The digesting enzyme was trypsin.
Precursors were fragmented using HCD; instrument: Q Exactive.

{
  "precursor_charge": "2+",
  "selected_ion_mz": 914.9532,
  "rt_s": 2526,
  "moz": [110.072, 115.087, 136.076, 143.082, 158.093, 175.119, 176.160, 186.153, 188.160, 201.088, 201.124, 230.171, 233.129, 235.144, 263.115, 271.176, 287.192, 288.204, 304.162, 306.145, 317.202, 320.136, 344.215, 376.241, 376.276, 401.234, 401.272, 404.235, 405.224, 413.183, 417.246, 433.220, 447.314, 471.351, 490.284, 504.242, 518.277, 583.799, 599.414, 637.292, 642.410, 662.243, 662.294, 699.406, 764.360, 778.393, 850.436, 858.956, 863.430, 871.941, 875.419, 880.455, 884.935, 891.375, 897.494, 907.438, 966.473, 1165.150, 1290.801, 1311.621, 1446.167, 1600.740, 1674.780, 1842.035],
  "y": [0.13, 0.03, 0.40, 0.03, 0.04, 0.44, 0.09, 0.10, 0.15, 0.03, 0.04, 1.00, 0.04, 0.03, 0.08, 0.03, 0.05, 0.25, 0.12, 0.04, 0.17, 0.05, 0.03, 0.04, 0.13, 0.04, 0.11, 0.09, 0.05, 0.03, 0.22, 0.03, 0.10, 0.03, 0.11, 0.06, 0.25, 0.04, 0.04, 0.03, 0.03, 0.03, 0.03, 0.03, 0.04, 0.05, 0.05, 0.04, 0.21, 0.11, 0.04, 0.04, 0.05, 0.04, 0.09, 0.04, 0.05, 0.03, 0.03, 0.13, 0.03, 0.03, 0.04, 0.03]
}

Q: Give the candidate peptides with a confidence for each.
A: [TMT6plex]-SSNPYSTVTMDELR
Confidence: almost certain
Other possibilities: none

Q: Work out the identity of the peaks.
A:
mz,ion
230.171,whole tag
175.119,y1
136.076,Imm-Y
288.204,y2
518.277,b3
417.246,y3
863.430,y7
317.202,b1
1311.621,y11
490.284,a3
404.235,b2
778.393,b5
966.473,b7
376.241,a2
158.093,y1-NH3
201.124,TV internal
764.360,y6
271.176,y2-NH3

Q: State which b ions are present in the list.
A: b1, b2, b3, b5 and b7.

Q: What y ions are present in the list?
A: y1, y2, y3, y6, y7 and y11.

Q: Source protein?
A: Alpha-actinin-2 (Actn2, Q9JI91), residues 595 to 608.